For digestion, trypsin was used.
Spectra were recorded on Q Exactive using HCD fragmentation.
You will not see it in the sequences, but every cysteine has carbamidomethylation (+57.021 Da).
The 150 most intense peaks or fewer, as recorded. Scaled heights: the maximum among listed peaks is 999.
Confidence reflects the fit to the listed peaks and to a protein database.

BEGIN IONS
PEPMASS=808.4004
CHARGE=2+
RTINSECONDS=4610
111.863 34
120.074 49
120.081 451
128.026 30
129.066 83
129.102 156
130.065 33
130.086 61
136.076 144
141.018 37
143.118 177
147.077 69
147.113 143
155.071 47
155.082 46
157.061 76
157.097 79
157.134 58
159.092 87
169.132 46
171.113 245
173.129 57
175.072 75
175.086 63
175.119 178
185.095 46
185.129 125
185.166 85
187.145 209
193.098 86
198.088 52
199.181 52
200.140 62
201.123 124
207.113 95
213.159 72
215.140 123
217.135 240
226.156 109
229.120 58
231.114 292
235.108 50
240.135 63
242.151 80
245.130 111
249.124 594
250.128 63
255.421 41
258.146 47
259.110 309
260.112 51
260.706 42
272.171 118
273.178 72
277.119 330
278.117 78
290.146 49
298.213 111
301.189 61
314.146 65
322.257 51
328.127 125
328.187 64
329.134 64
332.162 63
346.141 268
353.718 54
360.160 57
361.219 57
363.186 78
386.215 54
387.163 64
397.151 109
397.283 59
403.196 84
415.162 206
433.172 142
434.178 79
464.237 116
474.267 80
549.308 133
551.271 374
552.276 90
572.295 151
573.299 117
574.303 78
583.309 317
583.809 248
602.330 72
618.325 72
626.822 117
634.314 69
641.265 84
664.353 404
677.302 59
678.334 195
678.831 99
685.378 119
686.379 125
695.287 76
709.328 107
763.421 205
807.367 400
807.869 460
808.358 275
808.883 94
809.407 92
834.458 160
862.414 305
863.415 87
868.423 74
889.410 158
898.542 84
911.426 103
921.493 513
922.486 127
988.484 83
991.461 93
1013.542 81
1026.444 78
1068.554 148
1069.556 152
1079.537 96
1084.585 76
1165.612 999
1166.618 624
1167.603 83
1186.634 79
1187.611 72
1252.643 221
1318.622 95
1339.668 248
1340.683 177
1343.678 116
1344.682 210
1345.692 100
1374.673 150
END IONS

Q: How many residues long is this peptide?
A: Its length is 15 residues.

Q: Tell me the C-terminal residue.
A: Lysine, i.e. K.

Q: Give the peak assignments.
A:
- Imm-F, 120.081
- y(1)-H2O, 129.102
- y(1)-NH3, 130.086
- int. AV-CO, 143.118
- int. SS-CO, 147.077
- y(1), 147.113
- int. SS-H2O, 157.061
- int. AV, 171.113
- int. IS-CO, 173.129
- int. SS, 175.072
- int. VI-CO, 185.166
- int. IS, 201.123
- int. FS-CO, 207.113
- int. VI, 213.159
- int. PF-CO, 217.135
- int. FS, 235.108
- int. PF, 245.130
- a(2), 249.124
- a(2) iso1, 250.128
- y(2)-H2O, 258.146
- b(2)-H2O, 259.110
- b(2)-H2O iso1, 260.112
- b(2), 277.119
- int. SPF, 332.162
- b(3)-H2O, 346.141
- y(3), 363.186
- int. PFSA, 403.196
- b(4)-H2O, 433.172
- b(4)-H2O iso1, 434.178
- y(4), 464.237
- y(5), 551.271
- y(5) iso1, 552.276
- y(11)++, 583.309
- y(11)++ iso1, 583.809
- y(12)++, 626.822
- y(6), 664.353
- b(6)-H2O, 677.302
- y(7), 763.421
- y(8), 834.458
- y(9), 921.493
- y(10), 1068.554
- y(10) iso1, 1069.556
- y(11), 1165.612
- y(11) iso1, 1166.618
- y(12), 1252.643
- y(13), 1339.668

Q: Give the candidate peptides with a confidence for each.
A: EFSSPFSAVISTSEK
Match confidence: 99%
Likely interfering peptide: AILVDLEPGTMDSVR, 2+, precursor 808.43. Ions: y(1) 175.119, b(2) 185.129, b(3) 298.213, y(3) 361.219, b(4) 397.283, y(8) 862.414